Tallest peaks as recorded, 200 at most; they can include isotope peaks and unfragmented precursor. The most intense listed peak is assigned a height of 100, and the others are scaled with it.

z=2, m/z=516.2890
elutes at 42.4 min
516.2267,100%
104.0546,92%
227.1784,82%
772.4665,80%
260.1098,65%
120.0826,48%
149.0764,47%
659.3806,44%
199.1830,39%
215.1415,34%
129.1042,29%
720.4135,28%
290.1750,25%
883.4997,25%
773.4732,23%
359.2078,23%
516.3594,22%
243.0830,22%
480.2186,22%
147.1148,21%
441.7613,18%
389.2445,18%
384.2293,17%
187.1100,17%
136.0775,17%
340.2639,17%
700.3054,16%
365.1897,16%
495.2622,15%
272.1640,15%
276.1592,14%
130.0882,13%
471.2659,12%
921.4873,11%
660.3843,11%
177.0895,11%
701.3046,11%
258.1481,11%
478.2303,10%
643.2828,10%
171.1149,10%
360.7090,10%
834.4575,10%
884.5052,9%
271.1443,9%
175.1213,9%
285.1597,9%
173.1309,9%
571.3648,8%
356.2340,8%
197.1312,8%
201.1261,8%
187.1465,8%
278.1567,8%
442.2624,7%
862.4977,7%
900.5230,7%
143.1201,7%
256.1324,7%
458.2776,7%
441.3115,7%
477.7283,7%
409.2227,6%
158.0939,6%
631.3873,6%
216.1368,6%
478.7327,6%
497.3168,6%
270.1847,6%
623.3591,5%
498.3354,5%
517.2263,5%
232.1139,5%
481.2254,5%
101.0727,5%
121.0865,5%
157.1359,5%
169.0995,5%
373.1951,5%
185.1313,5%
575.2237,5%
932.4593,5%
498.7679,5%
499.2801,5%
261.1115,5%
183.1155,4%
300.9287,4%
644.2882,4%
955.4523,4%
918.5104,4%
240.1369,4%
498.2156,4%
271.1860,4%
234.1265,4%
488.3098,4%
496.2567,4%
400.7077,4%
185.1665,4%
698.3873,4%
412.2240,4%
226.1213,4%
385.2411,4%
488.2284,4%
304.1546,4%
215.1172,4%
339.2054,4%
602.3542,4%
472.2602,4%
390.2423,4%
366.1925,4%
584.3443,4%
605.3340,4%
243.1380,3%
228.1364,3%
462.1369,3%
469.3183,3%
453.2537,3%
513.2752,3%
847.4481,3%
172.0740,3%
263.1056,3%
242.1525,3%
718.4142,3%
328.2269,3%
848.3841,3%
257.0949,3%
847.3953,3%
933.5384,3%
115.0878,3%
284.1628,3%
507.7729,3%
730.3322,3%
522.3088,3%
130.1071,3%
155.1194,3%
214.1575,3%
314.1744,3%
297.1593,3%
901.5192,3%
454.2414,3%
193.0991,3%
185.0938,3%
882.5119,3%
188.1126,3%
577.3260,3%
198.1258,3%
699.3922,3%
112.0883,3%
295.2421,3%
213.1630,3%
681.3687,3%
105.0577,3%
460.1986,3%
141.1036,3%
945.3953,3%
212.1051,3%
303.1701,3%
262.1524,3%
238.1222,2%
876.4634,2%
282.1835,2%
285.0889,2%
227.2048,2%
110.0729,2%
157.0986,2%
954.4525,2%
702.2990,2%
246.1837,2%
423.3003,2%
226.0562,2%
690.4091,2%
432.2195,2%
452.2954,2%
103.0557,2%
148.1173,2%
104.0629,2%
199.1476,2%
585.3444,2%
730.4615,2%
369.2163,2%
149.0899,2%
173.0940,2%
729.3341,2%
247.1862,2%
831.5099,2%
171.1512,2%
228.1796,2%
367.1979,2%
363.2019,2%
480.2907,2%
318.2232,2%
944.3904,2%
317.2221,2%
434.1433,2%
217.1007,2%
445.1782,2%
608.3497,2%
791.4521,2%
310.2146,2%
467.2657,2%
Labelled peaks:
- imm Q, 101.0727
- imm M, 104.0546
- imm M M+1, 105.0577
- y1-H2O, 129.1042
- y1-NH3, 130.0882
- y1-H2O M+1, 130.1071
- y1, 147.1148
- y1 M+1, 148.1173
- a2, 232.1139
- b2-NH3, 243.0830
- y2-H2O, 258.1481
- b2, 260.1098
- b2 M+1, 261.1115
- int. GNV, 271.1443
- y2, 276.1592
- int. LGN, 285.1597
- b3, 373.1951
- int. LGNV, 384.2293
- y3, 389.2445
- y8-H2O++, 441.7613
- y8-H2O++ M+1, 442.2624
- y4, 488.3098
- precursor-NH3++, 507.7729
- y5-H2O, 584.3443
- y5-H2O M+1, 585.3444
- y5, 602.3542
- y6, 659.3806
- y6 M+1, 660.3843
- y7, 772.4665
- y7 M+1, 773.4732
- y8-H2O, 882.5119
- y8-NH3, 883.4997
- y8-NH3 M+1, 884.5052
- y8, 900.5230
- y8 M+1, 901.5192
Potential peptides:
1) MQLGNVIEK	secure
PTMs: none
Calculated mass: 1030.5481 Da
Precursor mass error: +14.8 ppm
Cleavages seen: 8 of 8

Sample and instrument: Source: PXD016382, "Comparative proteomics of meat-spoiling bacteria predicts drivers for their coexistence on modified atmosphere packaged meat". The sample: material: bacterial cells; medium: meat simulation medium; time: exponential growth phase. Proteins were cut into peptides with trypsin. The peptide ions were fragmented by HCD; the mass spectrometer was Q Exactive HF-X.